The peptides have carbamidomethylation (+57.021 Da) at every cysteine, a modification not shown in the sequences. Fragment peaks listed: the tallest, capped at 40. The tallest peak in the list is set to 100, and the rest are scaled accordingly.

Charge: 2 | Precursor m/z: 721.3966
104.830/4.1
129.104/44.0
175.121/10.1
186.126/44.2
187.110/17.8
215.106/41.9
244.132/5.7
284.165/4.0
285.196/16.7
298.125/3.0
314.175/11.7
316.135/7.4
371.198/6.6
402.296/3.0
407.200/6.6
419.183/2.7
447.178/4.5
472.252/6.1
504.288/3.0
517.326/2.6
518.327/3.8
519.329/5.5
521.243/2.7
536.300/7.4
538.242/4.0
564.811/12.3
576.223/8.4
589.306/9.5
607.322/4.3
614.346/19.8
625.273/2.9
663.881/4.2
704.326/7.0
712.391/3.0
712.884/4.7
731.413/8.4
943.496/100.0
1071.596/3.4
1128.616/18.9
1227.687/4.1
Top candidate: DVVGKPDNLSIER
Match confidence: 0.99
Chemical formula: C61H104N18O22
Calculated monoisotopic mass: 1440.7573 Da
Cleavages seen: 8 of 12
Protein: DRTGG domain-containing protein (CKN69_12340, A0A2R8A1G5)
Protein positions: 242-254
Species: Carnobacterium divergens
Measured neutral mass: 1440.779 Da
Ion assignments: 175.121 (y1), 504.288 (y4), 731.413 (y6), 943.496 (y8), 472.252 (y8^2), 1071.596 (y9), 536.300 (y9^2), 1128.616 (y10), 564.811 (y10^2), 1227.687 (y11), 614.346 (y11^2), 663.881 (y12^2), 215.106 (b2), 314.175 (b3), 371.198 (b4), 187.110 (a2), 712.391 (precursor-18^2), 712.884 (precursor-17^2), 186.126 (int(GK)), 285.196 (int(VGK))

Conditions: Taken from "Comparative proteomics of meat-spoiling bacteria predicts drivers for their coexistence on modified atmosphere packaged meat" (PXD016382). Conditions of this sample: material: bacterial cells; medium: meat simulation medium; time: exponential growth phase. Proteolysis: trypsin. Mass spectrometer: Q Exactive HF-X. Fragmentation method: HCD.